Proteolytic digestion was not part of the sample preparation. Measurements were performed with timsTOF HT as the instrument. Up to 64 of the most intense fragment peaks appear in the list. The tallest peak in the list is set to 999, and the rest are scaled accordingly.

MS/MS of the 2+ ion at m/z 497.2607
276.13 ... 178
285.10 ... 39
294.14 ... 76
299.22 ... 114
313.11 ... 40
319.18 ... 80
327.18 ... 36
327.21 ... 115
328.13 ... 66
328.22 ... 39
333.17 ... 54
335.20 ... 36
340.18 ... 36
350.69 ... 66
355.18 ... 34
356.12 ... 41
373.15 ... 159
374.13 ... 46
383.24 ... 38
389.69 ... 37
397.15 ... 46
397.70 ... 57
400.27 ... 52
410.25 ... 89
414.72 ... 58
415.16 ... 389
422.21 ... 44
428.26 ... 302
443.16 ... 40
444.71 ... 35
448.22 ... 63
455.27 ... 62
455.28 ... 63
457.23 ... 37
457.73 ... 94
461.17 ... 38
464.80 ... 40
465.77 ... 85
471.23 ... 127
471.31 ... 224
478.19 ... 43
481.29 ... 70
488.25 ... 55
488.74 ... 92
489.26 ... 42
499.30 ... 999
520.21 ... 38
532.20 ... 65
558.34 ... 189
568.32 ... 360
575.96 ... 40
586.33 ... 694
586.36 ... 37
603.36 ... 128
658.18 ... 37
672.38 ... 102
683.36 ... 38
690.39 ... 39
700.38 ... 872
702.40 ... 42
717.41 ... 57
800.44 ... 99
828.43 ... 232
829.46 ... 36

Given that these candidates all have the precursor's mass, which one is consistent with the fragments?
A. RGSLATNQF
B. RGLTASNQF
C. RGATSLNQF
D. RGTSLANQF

Candidate B, RGLTASNQF. Matching b and y ions: 6 for A, 9 for B, 6 for C and 6 for D.

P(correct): 99%
Peak identities:
m/z 276.13: y2-H2O
m/z 294.14: y2
m/z 299.22: a3
m/z 327.21: b3
m/z 350.69: b7++
m/z 400.27: a4
m/z 410.25: b4-H2O
m/z 414.72: b8++
m/z 428.26: b4
m/z 471.31: a5
m/z 478.19: y4-NH3
m/z 481.29: b5-H2O
m/z 488.25: precursor-H2O++
m/z 488.74: precursor-NH3++
m/z 499.30: b5
m/z 558.34: a6
m/z 568.32: b6-H2O
m/z 586.33: b6
m/z 672.38: a7
m/z 683.36: b7-NH3
m/z 700.38: b7
m/z 800.44: a8
m/z 828.43: b8